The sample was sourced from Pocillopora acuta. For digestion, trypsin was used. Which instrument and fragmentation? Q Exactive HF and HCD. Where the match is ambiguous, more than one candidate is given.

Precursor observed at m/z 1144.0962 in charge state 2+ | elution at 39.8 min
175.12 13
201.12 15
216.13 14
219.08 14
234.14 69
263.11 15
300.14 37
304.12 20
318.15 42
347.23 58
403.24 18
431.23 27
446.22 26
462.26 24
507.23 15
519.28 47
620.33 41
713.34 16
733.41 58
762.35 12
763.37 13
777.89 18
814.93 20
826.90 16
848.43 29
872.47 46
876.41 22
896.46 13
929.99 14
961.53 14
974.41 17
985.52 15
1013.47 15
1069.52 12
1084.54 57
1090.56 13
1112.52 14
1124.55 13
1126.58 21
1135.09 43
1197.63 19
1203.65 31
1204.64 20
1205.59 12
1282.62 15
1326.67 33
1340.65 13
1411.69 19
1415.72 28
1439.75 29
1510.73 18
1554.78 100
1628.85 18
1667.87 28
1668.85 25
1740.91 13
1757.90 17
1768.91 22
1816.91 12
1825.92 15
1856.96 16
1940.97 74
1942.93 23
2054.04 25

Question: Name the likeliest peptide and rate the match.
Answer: MSVIVEGRPDIELDLTGDLSK (99%)

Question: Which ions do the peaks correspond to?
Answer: 234.14 is y2 +SK | 347.23 is y3 +L | 462.26 is y4 +D | 519.28 is y5 +G | 620.33 is y6 +T | 733.41 is y7 +L | 848.43 is y8 +D | 961.53 is y9 +L | 1090.56 is y10 +E | 1203.65 is y11 +I | 1415.72 is y13 +PD | 1628.85 is y15 +GR | 814.93 is y15 2+ | 1757.90 is y16 +E | 1856.96 is y17 +V | 985.52 is y18 2+ +I | 219.08 is b2 +MS | 318.15 is b3 +V | 431.23 is b4 +I | 872.47 is b8 | 1084.54 is b10 +PD | 1197.63 is b11 +I | 1326.67 is b12 +E | 1439.75 is b13 +L | 1554.78 is b14 +D | 777.89 is b14 2+ | 1667.87 is b15 +L | 1768.91 is b16 +T | 1825.92 is b17 +G | 1940.97 is b18 +D | 2054.04 is b19 +L | 216.13 is y2-H2O | 300.14 is b3-H2O | 403.24 is a4 | 1135.09 is p-H2O 2+ | 201.12 is internal-LS

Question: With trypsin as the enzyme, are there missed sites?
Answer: The peptide contains none.

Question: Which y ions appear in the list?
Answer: y2, y3, y4, y5, y6, y7, y8, y9, y10, y11, y13, y15, y16, y17 and y18.